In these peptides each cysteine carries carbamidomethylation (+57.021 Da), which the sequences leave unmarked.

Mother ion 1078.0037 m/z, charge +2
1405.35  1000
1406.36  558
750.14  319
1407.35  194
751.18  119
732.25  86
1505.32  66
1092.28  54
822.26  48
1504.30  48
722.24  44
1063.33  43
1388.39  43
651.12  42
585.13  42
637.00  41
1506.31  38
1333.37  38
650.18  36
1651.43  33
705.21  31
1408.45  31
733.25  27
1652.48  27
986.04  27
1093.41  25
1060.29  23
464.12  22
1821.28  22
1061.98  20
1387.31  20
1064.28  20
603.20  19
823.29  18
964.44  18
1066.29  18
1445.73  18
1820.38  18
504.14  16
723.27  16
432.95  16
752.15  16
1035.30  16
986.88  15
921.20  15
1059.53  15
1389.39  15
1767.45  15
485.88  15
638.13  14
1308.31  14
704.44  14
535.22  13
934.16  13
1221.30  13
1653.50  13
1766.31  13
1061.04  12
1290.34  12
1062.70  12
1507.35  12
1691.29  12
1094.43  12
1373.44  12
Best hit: ALGFDFVPSEGNVGDWESTK
ID confidence: confident
PTMs: none | Chemical formula: C97H139N23O33 | Intensity explained: 75% | Cleavages seen: 8 of 19 | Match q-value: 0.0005 | Observed mass: 2153.993 Da | Order not fixed by the main ion series: A1-L2, G3-D5, P8-E10, G11-V13, G14-D15, E17-K20
Labelled peaks:
y4	464.12
y5	650.18
b6	651.12
a7	722.24
b7-H2O	732.25
b7-H2O isotope	733.25
b7	750.14
b7 isotope	751.18
y7	822.26
y7 isotope	823.29
y18++	986.04
b10	1063.33
b10 isotope	1064.28
b13	1333.37
y13-H2O	1387.31
y13-NH3	1388.39
y13-NH3 isotope	1389.39
y13	1405.35
y13 isotope	1406.36
y14	1504.30
b15	1505.32
b15 isotope	1506.31
y15	1651.43
y15 isotope	1652.48

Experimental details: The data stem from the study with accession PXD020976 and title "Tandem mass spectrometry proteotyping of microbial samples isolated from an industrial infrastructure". The digest was prepared with trypsin. Instrument of acquisition: LTQ Orbitrap. Fragment m/z values are accurate only to about 0.5.